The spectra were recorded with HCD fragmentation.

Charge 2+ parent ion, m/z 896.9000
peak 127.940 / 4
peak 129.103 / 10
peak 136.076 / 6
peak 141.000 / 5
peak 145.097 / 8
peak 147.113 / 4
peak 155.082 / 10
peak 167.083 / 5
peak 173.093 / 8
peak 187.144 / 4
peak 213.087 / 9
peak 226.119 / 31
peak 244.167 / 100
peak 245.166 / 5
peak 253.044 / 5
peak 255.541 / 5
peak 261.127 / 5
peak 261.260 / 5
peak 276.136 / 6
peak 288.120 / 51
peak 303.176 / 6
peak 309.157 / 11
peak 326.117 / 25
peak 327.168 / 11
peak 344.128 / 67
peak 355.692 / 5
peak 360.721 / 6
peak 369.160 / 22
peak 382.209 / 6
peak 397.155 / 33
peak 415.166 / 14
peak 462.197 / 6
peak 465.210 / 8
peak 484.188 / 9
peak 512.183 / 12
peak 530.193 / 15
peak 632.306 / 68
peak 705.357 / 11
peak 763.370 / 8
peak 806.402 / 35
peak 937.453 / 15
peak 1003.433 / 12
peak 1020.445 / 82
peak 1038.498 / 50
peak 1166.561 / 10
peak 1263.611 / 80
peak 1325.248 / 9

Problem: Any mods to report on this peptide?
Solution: Yes. Reportable: cyclisation to pyroglutamate on the N-terminus.

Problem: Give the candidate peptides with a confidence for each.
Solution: [-17.0265]-QMTADPGATMTFQADPK (99%)

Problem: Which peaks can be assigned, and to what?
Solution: y1-H2O = 129.103 | TA-CO internal = 145.097 | y1 = 147.113 | PG internal = 155.082 | TA internal = 173.093 | DP internal = 213.087 | PGA internal = 226.119 | y2 = 244.167 | FQ internal = 276.136 | TAD internal = 288.120 | b3-H2O = 326.117 | PGAT internal = 327.168 | b3 = 344.128 | b4-H2O = 397.155 | b4 = 415.166 | FQAD internal = 462.197 | b5-H2O = 512.183 | b5 = 530.193 | y12²⁺ = 632.306 | y6 = 705.357 | y7 = 806.402 | y8 = 937.453 | y9 = 1038.498 | y11 = 1166.561 | y12 = 1263.611

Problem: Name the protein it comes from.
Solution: Meiotic recombination protein DMC1/LIM15 homolog (DMC1, Q14565), residues 269 to 285.

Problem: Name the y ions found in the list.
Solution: y1, y2, y6, y7, y8, y9, y11 and y12.

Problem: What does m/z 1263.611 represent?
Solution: m/z 1263.611 represents y12, namely the last 12 residues (PGATMTFQADPK), charge 1+.